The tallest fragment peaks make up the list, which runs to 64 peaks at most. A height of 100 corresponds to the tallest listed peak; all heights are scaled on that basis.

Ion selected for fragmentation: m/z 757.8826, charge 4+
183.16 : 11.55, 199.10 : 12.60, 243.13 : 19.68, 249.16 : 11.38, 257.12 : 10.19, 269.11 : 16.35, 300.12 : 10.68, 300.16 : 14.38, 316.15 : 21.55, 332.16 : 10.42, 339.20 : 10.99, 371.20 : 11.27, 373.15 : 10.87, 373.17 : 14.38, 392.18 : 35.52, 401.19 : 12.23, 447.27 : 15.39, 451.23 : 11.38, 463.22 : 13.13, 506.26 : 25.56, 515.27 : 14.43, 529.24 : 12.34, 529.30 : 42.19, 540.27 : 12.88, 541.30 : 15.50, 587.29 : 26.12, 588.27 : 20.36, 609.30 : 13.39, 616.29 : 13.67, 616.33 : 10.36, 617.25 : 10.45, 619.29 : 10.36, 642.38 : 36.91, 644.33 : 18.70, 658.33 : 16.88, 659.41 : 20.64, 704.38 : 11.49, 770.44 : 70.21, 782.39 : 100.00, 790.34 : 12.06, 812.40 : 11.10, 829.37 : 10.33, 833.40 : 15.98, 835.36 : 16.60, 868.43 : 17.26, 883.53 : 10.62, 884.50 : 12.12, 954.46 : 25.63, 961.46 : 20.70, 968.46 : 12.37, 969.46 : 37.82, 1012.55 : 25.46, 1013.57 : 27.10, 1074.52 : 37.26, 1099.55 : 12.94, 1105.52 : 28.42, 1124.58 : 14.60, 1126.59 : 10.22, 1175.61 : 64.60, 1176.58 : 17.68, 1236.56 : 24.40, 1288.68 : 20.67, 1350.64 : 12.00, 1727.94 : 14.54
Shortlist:
1. KTLADLQLEYLDLYLMHWPYAFER (highly likely, 90%)
PTMs: none
Monoisotopic mass: 3027.5205 Da
Precursor error: -6.3 ppm
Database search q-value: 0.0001
From protein: Aldo-keto reductase family 1 member A1 (Akr1a1, P51635)
Protein positions: 97-120
Order not shown by the fragments: K1-D5, E9-L15, P19-A21, F22-R24
Matched peaks:
- y3+, 451.23
- y6+, 782.39
- y7+, 968.46
- y8+, 1105.52
- y9+, 1236.56
- b5+, 529.30
- b6+, 642.38
- b7+, 770.44
- b8+, 883.53
- internal-PYA, 332.16
- internal-QLE, 371.20
- internal-YLD, 392.18

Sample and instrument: Organism of origin: Rattus norvegicus. The sample: strain: Sprague-Dawley; material: liver tissue. Protein cleavage by trypsin. Data acquired on impact II.